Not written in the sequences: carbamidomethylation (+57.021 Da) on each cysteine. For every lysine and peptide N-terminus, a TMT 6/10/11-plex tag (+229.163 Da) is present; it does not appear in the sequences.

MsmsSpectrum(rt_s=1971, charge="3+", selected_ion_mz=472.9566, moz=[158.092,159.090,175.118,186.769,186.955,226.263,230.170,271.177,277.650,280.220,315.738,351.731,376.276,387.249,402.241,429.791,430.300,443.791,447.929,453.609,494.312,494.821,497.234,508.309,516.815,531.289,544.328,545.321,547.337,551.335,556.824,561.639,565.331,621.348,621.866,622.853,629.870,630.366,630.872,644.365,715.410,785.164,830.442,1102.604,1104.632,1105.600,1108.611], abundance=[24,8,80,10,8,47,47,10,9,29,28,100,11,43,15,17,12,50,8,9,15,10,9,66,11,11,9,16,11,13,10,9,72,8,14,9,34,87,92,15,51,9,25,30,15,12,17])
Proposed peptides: {"KDALENLR": "very high, 99%"}
PTMs: only the fixed ones; Molecular formula: C56[13C]8H111N15[15N]2O18; Theoretical neutral mass: 1415.8502 Da; Error: -1.6 ppm; Share of listed intensity explained: 51%; From protein: B-cell lymphoma/leukemia 10 (BCL10, O95999); Precursor neutral mass: 1415.848 Da
Fragment annotation: 175.118 y1, 402.241 y3, 531.289 y4, 644.365 y5, 715.410 y6, 830.442 y7, 351.731 b2^2, 387.249 b3^2, 443.791 b4^2, 508.309 b5^2, 565.331 b6^2, 621.866 b7^2, 158.092 y1-NH3, 271.177 y2-NH3, 556.824 b6-NH3^2, 230.170 cleaved tag

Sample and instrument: Sample origin: Homo sapiens. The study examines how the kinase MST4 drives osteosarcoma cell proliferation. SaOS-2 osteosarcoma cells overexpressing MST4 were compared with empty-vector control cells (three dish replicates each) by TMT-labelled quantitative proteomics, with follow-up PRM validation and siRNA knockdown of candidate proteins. Conditions of this sample: strain: SaOS-2; material: osteosarcoma cells; tmt mix: MST4 overexpression and empty vector control, three replicates each. Enzyme used for proteolysis: trypsin. Fragmentation by HCD; spectra measured on Orbitrap Fusion.